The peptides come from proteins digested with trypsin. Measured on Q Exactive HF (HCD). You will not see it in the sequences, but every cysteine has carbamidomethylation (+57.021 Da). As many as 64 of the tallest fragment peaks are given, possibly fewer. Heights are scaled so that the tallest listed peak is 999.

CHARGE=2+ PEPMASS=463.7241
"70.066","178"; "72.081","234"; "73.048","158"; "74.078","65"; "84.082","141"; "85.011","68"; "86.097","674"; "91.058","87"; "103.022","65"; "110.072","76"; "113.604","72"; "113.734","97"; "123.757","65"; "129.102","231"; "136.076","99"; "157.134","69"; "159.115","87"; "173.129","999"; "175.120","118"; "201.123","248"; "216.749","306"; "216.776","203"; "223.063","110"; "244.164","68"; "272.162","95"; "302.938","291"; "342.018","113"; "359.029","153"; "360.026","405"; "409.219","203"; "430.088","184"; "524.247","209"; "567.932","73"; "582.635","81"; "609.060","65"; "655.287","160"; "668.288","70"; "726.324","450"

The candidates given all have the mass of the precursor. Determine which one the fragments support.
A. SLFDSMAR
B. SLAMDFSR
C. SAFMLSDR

B fits best. Number of matched b and y ions: 3 for A, 7 for B and 1 for C.

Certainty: 99%
Peak annotations:
86.097 → immonium L/I
173.129 → a2
175.120 → y1
201.123 → b2
244.164 → a3
272.162 → b3
409.219 → y3
524.247 → y4
655.287 → y5
726.324 → y6